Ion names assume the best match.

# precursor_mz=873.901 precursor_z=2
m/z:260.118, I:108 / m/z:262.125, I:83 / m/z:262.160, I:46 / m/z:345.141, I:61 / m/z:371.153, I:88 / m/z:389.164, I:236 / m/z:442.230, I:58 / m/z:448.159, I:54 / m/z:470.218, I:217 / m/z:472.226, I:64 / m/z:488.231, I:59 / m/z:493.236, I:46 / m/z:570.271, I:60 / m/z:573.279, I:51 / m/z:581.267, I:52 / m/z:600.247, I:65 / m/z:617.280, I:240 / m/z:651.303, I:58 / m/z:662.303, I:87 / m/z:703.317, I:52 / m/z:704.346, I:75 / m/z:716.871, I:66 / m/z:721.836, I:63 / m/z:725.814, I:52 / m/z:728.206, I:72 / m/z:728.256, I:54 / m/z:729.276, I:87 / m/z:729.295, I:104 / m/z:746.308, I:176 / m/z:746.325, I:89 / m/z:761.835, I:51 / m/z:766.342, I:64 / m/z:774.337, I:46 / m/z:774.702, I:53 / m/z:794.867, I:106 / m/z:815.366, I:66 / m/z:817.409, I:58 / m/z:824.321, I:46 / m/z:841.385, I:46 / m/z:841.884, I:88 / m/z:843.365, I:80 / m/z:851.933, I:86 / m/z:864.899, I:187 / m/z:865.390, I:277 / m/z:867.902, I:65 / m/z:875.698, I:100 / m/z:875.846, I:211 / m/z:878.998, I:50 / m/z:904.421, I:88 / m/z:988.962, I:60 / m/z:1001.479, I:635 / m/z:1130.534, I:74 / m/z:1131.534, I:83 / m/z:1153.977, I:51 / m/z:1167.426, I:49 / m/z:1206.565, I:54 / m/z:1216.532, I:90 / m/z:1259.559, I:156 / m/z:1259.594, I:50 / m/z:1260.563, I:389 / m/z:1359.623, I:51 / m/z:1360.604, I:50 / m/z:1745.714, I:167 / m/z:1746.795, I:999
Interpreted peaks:
  662.303 y6
  904.421 y8 +LE
  1001.479 y9 +P
  1130.534 y10 +E
  1259.559 y11 +E
  794.867 y14++ +ETV
  389.164 b3 +(cam)-TET
  488.231 b4 +V
  617.280 b5 +E
  746.325 b6 +E
  843.365 b7 +P
  721.836 y13-NH3++
  371.153 b3-H2O
  470.218 b4-H2O
  864.899 precursor-H2O++
  865.390 precursor-NH3++
  1746.795 precursor
  1131.534 y10 isotope
Shortlist:
#1 (cam)-TETVEEPLEEDEAAK, 75%
#2 TE(cam)TVEEPLEEDEAAK, 10%
#3 another sequence or form, 15%
Neutral mass: 1745.787 Da

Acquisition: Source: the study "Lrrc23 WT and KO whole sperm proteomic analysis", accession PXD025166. Organism: Mus musculus. Enzyme: trypsin. What were the spectra measured on? timsTOF Pro.